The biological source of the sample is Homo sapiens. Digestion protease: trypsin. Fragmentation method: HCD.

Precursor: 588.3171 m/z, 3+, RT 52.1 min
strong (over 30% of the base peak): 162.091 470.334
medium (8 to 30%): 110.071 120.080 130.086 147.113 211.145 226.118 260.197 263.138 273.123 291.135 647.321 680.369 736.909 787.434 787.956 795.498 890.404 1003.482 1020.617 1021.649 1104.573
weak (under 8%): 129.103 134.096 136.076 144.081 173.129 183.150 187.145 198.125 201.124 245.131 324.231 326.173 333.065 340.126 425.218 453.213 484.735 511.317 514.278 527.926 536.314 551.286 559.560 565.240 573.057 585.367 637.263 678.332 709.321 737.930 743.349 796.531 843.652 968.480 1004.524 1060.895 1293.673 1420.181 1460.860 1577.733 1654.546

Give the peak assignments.
y1 +K at 147.113, y2 +L at 260.197, y3 2+ +L at 187.145, y4 +P at 470.334, y5 +D at 585.367, y7 +PI at 795.498, y9 +PQ at 1020.617, y12 2+ +SDH at 680.369, y13 2+ +I at 736.909, y14 2+ +T at 787.434, b2 +[Acetyl]-FT at 291.135, b6 at 743.349, b8 2+ +PQ at 484.735, y1-H2O at 129.103, y1-NH3 at 130.086, b2-H2O at 273.123, a1 at 162.091, a2 at 263.138, IS-CO internal at 173.129, PI-CO internal at 183.150, PQ-CO internal at 198.125, IS internal at 201.124, PI internal at 211.145, PQ internal at 226.118, PLL internal at 324.231, PID internal at 326.173, SDH internal at 340.126, ISDH internal at 453.213, PQPID internal at 551.286, imm. H at 110.071, imm. F at 120.080

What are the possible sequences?
- [Acetyl]-FTISDHPQPIDPLLK (near certain, 99%)